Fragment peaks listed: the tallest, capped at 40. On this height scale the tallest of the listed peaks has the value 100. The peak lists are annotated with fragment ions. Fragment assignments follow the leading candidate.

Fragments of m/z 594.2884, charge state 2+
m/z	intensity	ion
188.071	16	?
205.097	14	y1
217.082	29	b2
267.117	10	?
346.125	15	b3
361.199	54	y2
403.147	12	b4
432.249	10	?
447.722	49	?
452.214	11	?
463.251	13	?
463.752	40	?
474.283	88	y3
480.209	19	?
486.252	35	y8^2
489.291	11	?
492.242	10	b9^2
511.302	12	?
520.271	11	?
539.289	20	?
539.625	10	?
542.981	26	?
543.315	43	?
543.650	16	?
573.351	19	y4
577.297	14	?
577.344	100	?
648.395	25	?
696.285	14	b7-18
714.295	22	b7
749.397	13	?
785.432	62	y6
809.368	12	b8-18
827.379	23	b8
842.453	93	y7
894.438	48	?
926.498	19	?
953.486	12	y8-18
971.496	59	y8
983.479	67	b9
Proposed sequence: SEEGPDVLRW
Confidence in the match: 0.99
PTMs: none; Chemical formula: C52H78N14O18; Monoisotopic mass: 1186.5619 Da; Explained intensity: 54%; Cleavages seen: 7 of 9; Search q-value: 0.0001; From protein: Protein transport protein Sec23B (SEC23B, Q15437); Observed mass: 1186.562 Da

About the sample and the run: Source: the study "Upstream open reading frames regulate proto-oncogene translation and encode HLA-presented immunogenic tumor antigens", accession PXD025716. Sample organism: Homo sapiens. Sample details: material: CD34-enriched hematopoietic progenitor cells from mobilized blood; clinical group: benign (no hematological malignancy); extract: HLA class I peptides (W6/32 immunoaffinity); method: nano-LC-MS/MS, Orbitrap Fusion Lumos, CID, positive. No digest: the peptides were measured without adding a protease. Which fragmentation method? CID.